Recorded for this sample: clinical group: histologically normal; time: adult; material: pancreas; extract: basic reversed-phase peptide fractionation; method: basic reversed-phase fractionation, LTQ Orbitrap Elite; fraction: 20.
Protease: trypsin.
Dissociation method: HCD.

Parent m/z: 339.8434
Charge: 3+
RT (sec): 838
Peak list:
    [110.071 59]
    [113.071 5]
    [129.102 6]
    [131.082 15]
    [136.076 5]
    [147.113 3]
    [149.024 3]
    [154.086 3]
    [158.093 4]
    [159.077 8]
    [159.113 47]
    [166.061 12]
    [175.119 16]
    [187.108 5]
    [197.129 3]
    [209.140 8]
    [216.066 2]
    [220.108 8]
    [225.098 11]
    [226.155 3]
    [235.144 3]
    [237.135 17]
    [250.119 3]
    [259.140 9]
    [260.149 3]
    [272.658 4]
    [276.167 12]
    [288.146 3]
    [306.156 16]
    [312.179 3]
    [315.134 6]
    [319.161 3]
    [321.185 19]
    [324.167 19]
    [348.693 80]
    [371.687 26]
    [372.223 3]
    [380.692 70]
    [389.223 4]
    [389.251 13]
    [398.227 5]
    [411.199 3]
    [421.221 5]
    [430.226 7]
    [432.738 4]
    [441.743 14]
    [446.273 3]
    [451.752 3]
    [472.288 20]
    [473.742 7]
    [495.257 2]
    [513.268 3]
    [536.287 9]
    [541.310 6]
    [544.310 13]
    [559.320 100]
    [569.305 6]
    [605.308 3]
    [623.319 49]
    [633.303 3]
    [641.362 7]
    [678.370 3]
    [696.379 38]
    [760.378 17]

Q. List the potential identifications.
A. ASVHSM(ox)ITR
Assignment confidence: 99%

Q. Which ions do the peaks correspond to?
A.
175.119,y(1)
276.167,y(2)
389.251,y(3)
536.287,y(4)
623.319,y(5)
760.378,y(6)
380.692,y(6)++
430.226,y(7)++
473.742,y(8)++
159.077,b(2)
158.093,y(1)-NH3
259.140,y(2)-NH3
372.223,y(3)-NH3
472.288,y(4)-CH4SO
559.320,y(5)-CH4SO
605.308,y(5)-H2O
696.379,y(6)-CH4SO
348.693,y(6)-CH4SO++
398.227,y(7)-CH4SO++
421.221,y(7)-H2O++
441.743,y(8)-CH4SO++
131.082,a(2)
306.156,internal SVH-H2O
324.167,internal SVH
411.199,internal SVHS
110.071,H immonium

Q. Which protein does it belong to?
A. Protein-tyrosine sulfotransferase 2 (TPST2, O60704), residues 187 to 195.

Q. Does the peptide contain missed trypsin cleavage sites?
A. The peptide contains none.

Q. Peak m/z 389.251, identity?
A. m/z 389.251 is assigned as y(3), that is, the last 3 residues (ITR), charge 1+.

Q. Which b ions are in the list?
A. b2.